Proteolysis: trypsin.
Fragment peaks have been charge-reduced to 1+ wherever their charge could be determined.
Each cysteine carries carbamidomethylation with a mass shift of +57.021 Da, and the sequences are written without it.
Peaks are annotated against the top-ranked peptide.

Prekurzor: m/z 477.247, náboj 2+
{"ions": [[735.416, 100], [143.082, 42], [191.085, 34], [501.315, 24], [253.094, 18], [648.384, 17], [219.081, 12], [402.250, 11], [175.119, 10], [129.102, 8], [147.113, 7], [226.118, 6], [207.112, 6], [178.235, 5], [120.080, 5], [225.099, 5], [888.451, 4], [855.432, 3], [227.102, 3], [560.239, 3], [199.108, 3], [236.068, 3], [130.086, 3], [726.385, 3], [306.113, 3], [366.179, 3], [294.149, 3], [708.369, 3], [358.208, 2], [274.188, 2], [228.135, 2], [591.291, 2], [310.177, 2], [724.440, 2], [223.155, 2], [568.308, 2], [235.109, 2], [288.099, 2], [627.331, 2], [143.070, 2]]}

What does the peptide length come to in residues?
8 residues long.

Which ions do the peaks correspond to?
120.080  imm F
175.119  y1
191.085  a2
207.112  int(SF-CO)
219.081  b2
228.135  int(VQ)
235.109  int(SF)
274.188  y2
288.099  b3-H2O
306.113  b3
402.250  y3
501.315  y4
648.384  y5
735.416  y6

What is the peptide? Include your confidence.
1) SMSFVQVR, 0.99